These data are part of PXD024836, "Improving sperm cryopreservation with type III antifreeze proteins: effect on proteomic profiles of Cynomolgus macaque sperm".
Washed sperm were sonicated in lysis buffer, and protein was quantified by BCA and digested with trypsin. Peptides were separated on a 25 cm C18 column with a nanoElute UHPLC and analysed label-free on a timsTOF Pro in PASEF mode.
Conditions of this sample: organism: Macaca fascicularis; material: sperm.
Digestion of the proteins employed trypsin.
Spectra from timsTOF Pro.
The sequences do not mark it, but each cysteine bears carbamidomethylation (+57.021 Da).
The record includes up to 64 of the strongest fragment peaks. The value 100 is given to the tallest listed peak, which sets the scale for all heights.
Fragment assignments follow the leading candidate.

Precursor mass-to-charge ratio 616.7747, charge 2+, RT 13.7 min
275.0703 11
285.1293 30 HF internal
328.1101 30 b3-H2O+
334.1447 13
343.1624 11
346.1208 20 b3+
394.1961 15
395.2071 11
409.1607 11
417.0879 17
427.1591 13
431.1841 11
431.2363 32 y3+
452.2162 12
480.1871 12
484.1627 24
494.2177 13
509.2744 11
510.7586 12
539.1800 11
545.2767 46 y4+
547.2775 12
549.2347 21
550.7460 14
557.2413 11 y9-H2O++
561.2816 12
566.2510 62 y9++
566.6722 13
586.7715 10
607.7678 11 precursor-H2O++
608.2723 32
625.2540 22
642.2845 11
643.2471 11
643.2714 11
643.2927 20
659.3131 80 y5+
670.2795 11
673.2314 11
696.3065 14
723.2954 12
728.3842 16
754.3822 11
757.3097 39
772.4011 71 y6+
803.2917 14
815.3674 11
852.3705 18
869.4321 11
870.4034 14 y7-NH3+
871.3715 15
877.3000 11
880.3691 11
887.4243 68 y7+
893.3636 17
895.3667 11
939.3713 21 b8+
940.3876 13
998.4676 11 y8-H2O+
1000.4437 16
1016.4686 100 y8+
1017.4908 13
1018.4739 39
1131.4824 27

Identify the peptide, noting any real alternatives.
TDEDLNNHFK (confidence 99%)

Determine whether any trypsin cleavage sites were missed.
Zero missed sites.